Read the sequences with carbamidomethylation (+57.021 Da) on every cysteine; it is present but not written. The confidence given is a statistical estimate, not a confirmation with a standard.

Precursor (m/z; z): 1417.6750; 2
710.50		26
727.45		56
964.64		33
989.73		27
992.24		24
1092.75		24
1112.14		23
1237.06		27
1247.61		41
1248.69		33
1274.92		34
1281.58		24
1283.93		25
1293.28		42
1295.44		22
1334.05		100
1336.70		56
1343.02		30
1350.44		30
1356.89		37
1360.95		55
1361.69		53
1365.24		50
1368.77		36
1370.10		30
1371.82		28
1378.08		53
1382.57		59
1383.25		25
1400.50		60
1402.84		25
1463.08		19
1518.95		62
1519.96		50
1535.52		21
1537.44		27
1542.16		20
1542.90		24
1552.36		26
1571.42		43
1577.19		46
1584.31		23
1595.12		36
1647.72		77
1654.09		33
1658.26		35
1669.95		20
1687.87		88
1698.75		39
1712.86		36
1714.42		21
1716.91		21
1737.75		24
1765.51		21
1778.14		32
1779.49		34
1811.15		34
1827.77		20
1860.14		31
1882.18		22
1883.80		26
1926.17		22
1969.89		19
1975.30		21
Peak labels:
| m/z | ion |
|---|---|
| 1647.72 | y14 |
| 1518.95 | y13 |
| 1382.57 | y24^2 |
| 727.45 | y6 |
| 1360.95 | y11 |
| 1519.96 | y13 iso1 |
| 1247.61 | y10 |
| 1811.15 | y15 |
| 1248.69 | y10 iso1 |
| 989.73 | y8 |
| 710.50 | y6-NH3 |
| 1882.18 | y16 |
| 1716.91 | b16 |
Candidates:
1) ADIAVEILQAYEGTLEEDFPPDNER, probability 90%
Modified residues: none | Chemical formula: C124H188N30O46 | Calculated mass: 2833.3294 Da | Error: +2.1 ppm | Explained intensity: 25% | Observed mass: 2833.335 Da

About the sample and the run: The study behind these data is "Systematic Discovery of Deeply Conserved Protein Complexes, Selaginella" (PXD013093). Sampled organism(s): Selaginella moellendorffii. Conditions of this sample: run type: fraction series; material: green tissue; extract: native protein extract, size exclusion chromatography; fraction: SEC fraction 33. Digestion: trypsin. Instrument = Orbitrap Fusion Lumos. Expect fragment mass errors of up to 0.5 m/z.